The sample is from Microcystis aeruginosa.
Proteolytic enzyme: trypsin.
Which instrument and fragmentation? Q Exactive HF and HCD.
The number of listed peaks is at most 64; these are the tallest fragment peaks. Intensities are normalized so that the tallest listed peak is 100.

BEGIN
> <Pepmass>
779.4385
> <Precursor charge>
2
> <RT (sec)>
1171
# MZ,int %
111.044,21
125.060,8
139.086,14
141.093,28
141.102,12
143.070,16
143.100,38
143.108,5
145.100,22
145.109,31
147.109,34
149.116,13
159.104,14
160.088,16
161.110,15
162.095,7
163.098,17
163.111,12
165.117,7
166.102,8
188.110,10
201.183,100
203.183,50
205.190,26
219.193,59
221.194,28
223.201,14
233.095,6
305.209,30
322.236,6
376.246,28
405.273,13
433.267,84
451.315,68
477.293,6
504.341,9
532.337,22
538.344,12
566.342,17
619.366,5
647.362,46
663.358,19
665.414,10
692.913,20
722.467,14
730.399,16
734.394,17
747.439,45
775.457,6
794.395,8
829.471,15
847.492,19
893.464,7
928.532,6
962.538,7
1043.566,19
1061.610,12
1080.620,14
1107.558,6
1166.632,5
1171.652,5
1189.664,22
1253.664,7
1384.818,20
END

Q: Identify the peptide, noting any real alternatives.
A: (+304.21)-QVDM(+15.99)VVDK(+304.21) (almost certain)

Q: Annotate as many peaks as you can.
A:
433.267 → b1+
451.315 → y1+
647.362 → b3+
747.439 → precursor-CH4SO++
305.209 → whole tag
532.337 → b2+
1043.566 → b7-CH4SO+
566.342 → y2+
730.399 → b4-CH4SO+
829.471 → b5-CH4SO+
405.273 → a1+
1061.610 → y7-CH4SO+
665.414 → y3+
504.341 → a2+
794.395 → b4+
962.538 → y6-CH4SO+
893.464 → b5+
928.532 → b6-CH4SO+
1107.558 → b7+
619.366 → a3+

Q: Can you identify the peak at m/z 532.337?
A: m/z 532.337 = b2+; the first 2 residues (QV), charge 1+.

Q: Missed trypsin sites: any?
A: None present.